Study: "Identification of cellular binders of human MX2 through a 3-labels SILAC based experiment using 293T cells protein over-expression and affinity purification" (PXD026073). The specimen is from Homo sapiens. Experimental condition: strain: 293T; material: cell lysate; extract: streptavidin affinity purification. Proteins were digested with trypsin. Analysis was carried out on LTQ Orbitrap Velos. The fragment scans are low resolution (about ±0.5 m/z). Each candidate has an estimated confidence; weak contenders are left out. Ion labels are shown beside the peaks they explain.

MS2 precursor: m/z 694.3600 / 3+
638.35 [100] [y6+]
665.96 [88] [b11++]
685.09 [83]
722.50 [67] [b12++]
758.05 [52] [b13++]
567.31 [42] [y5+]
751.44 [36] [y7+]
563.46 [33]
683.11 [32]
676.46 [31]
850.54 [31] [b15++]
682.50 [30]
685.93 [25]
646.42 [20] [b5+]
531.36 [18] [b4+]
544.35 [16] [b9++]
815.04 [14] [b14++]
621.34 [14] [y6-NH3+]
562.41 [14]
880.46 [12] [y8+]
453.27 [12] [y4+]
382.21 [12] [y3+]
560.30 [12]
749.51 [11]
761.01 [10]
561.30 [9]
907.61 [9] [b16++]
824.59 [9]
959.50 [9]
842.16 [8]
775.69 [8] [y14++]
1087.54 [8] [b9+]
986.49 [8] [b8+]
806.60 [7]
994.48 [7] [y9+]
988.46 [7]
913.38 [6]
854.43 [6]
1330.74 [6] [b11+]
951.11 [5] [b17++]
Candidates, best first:
  K[+4.0251]VWLDPNETNEIANANSR[+6.0201] (very high, 99%)
Chemical formula: C82[13C]6H135[2H]4N27O31 | Calculated mass: 2080.0583 Da | Precursor mass error: -0.0 ppm | Intensity explained: 63% | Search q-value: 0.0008 | From protein: Large ribosomal subunit protein eL19 (RPL19, P84098) | Species: Homo sapiens | Precursor neutral mass: 2080.058 Da | Stretches of unproven order: K1-L4, P6-E8